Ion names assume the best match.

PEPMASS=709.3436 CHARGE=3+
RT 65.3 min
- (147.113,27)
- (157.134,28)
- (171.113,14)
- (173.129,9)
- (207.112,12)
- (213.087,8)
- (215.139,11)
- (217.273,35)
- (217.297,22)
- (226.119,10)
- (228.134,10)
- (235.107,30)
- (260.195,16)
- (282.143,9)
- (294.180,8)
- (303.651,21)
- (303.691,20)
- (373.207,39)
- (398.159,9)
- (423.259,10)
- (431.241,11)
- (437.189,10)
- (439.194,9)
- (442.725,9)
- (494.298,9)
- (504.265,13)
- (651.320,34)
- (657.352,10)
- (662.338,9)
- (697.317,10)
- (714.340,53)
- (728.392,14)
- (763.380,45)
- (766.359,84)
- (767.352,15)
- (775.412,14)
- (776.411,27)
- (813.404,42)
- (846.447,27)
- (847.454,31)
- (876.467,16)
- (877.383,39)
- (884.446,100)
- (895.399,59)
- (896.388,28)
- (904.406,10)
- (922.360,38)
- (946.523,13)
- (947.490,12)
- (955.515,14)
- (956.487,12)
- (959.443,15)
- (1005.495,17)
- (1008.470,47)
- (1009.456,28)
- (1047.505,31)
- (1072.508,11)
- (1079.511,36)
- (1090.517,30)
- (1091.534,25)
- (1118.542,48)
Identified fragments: 147.113 -> y1 +K; 294.180 -> y2 +F; 431.241 -> y3 +H; 651.320 -> y5 +GY; 766.359 -> y6 +N[+0.9840]; 895.399 -> y7 +E; 1008.470 -> y8 +L; 1079.511 -> y9 +A; 714.340 -> b6; 813.404 -> b7 +V; 884.446 -> b8 +A; 442.725 -> b8^2; 1047.505 -> b9 +Y; 1118.542 -> b10 +A; 877.383 -> y7-18; 439.194 -> y7-18^2; 226.119 -> b2-18; 697.317 -> b6-17; 171.113 -> internal-VA; 207.112 -> internal-AY-28; 228.134 -> internal-NI; 235.107 -> internal-AY
First choice: KDNNIEVAYALEN[+0.9840]GYHFK
Assignment confidence: 0.98
Mods: deamidation on N13 | Cleavages seen: 11 of 17 | Protein: UDP-N-acetylmuramate--L-alanine ligase (murC, Q8DSP4) | Protein positions: 82-99 | Protein's organism: Streptococcus mutans | Observed mass: 2125.009 Da

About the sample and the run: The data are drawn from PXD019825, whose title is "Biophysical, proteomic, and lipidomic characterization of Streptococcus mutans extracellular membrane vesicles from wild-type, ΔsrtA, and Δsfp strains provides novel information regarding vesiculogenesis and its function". The sample derives from Streptococcus mutans serotype C. Sample conditions: material: cytoplasmic membrane; medium: Terleckyj defined medium; genotype: wild type. The enzyme used for digestion was trypsin. Acquisition was done on Q Exactive HF.